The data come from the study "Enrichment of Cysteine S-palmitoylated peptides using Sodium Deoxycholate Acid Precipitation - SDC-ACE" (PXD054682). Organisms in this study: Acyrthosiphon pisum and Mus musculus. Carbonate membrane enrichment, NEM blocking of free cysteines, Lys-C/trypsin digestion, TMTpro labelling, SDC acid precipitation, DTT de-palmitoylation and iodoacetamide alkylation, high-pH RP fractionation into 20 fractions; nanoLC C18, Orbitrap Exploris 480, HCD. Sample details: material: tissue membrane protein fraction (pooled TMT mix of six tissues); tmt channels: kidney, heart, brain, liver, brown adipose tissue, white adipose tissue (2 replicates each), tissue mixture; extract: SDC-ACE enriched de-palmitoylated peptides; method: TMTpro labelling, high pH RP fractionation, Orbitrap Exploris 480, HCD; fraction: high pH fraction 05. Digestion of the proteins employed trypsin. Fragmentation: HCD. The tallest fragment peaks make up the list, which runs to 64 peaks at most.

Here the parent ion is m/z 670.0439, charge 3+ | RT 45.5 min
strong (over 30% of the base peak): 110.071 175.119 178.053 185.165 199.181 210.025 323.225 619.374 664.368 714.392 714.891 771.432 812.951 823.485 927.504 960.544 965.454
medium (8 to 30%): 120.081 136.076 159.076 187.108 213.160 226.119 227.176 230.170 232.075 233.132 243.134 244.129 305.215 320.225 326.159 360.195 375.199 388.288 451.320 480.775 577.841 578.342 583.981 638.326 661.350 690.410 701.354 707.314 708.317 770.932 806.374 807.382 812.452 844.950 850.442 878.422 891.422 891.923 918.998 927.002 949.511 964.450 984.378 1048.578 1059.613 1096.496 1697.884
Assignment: DAK(+304.21)AC(+57.02)VVHGSDLK(+304.21), probability 0.99
Modifications: a TMTpro tag on K3, carbamidomethylation on C5 and a TMTpro tag on K13; Calculated monoisotopic mass: 2007.1068 Da; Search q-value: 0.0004; From protein: Sodium/potassium-transporting ATPase subunit alpha-1 (Atp1a1, Q8VDN2); Protein positions: 659-671; Species: Mus musculus; Precursor neutral mass: 2007.110 Da
Fragment ions: y1 +K(+304.21) 451.320; y5 823.485; y6 +H 960.544; y6^2+ 480.775; y7 +V 1059.613; b3 +DAK(+304.21) 619.374; b4 +A 690.410; b5 +C(+57.02) 850.442; b6 +V 949.511; b7 +V 1048.578; a2 159.076; precursor-NH3^3+ 664.368; imm. H 110.071; tag ion 305.215